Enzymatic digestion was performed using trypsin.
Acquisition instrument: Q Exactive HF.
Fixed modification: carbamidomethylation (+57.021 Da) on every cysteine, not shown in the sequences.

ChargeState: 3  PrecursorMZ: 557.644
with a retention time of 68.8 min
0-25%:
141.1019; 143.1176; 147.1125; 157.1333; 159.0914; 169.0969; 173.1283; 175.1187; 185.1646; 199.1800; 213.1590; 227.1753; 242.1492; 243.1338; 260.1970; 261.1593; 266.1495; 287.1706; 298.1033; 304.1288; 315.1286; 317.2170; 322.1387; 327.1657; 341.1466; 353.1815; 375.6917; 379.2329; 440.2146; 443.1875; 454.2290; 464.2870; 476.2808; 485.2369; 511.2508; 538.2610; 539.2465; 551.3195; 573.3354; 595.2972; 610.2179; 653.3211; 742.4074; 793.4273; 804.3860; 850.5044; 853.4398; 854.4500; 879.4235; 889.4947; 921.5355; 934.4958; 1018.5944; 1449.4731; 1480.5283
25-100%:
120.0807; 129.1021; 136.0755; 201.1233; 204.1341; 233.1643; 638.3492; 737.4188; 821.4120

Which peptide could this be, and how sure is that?
LGANEAPPAIVSSFLGK
Est. probability: 0.99

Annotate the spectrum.
imm. F: 120.0807
y1-H2O: 129.1021
internal-AP-CO: 141.1019
a2: 143.1176
y1: 147.1125
internal-AP: 169.0969
internal-IV-CO: 185.1646
y2: 204.1341
internal-IV: 213.1590
internal-FL-CO: 233.1643
b3: 242.1492
internal-FL: 261.1593
internal-APP: 266.1495
internal-SSF-H2O: 304.1288
internal-ANE: 315.1286
y3: 317.2170
internal-SSF: 322.1387
internal-PPAI: 379.2329
y4: 464.2870
b5: 485.2369
b6-H2O: 538.2610
b6-NH3: 539.2465
y5: 551.3195
y6: 638.3492
b7: 653.3211
y7: 737.4188
b9-NH3: 804.3860
b9: 821.4120
y8: 850.5044
y9: 921.5355
b10: 934.4958
y10: 1018.5944

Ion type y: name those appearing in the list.
y1, y2, y3, y4, y5, y6, y7, y8, y9 and y10.

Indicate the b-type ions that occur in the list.
b3, b5, b7, b9 and b10.

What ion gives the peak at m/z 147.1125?
The ion y1 gives the peak at m/z 147.1125; it corresponds to the last residue (K), charge 1+.